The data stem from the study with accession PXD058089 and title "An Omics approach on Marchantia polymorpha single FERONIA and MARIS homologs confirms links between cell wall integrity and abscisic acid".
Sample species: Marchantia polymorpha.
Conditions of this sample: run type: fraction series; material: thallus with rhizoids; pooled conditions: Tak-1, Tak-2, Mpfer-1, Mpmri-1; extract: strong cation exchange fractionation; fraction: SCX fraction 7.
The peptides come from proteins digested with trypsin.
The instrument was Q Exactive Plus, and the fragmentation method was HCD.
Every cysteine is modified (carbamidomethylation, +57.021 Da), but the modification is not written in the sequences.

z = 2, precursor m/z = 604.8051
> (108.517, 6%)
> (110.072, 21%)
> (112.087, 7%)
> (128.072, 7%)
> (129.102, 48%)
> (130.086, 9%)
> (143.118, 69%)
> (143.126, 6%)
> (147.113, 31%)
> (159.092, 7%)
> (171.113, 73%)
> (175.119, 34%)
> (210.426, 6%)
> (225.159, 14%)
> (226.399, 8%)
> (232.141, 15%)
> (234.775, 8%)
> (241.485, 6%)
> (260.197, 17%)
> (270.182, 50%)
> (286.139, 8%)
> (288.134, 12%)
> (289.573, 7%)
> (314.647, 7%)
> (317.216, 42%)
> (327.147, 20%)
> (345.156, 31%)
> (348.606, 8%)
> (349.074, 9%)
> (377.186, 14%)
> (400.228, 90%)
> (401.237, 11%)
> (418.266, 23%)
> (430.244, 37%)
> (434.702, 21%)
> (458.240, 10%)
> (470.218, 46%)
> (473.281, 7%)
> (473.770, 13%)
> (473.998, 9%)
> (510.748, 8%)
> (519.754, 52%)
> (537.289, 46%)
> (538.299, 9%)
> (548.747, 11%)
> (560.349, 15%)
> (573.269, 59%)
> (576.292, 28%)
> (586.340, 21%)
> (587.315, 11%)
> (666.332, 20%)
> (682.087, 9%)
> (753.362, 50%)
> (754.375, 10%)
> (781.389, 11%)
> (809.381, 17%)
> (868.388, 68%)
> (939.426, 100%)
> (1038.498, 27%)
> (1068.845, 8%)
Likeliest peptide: GLVADSEHPAGR
Confidence: 99%
Mods: none
Calculated monoisotopic mass: 1207.5945 Da
Precursor error: +0.9 ppm
Bonds covered: 10 of 11
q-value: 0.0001
Observed mass: 1207.596 Da
Order not fixed by the main ion series: P9-A10
Peak labels:
imm. H 110.072
imm. R-17 112.087
a2 143.118
b2 171.113
y1 175.119
y2 232.141
b3 270.182
int(VAD) 286.139
y7^2 377.186
y4 400.228
y8^2 434.702
y9^2 470.218
y10-18^2 510.748
y10^2 519.754
y5 537.289
y11^2 576.292
y6 666.332
y7 753.362
a8 781.389
b8 809.381
y8 868.388
y9 939.426
y10 1038.498